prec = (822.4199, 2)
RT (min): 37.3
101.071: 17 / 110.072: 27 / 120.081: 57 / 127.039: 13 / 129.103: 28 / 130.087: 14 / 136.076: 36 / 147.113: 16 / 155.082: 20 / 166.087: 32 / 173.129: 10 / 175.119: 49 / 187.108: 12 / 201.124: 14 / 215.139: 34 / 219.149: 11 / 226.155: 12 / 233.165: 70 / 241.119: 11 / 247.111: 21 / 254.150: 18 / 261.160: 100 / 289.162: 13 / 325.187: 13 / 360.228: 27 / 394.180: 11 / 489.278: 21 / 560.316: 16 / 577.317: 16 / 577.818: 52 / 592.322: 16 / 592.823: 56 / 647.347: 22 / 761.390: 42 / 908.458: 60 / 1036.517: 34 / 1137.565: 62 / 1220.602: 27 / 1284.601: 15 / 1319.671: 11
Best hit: IFVM(ox)TQFNSASLNR
Chance of being right: 99%
Modifications: oxidation on M4
Monoisotopic mass: 1642.8137 Da
Intensity explained: 62%
Backbone bonds with an ion: 11 of 13
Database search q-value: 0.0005
Order taken from the database: I1-F2, S11-L12
Labelled peaks:
* 101.07 = Imm-Q
* 120.08 = Imm-F
* 173.13 = int(SL-CO)
* 175.12 = y1
* 201.12 = int(SL)
* 233.17 = a2
* 247.11 = int(VM(ox))
* 261.16 = b2
* 289.16 = y2
* 360.23 = b3
* 394.18 = int(FVM(ox))
* 489.28 = y4
* 560.32 = y5
* 647.35 = y6
* 761.39 = y7
* 908.46 = y8
* 1036.52 = y9
* 1137.57 = y10
* 1220.60 = y11-CH4SO
* 1284.60 = y11
* 1319.67 = y12-CH4SO

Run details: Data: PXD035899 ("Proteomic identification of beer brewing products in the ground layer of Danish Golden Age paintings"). Canvas samples extracted in GuHCl/TCEP/CAA/Tris at 80°C, LysC then trypsin digestion, C18 stage-tip cleanup; nanoLC C18 77 min gradient, DDA on Q Exactive HF (pilot top12, main top10) or Q Exactive HF-X. Experimental condition: material: painting ground layer (canvas). Peptides were generated by digestion with trypsin. Fragmentation by HCD; spectra measured on Q Exactive HF.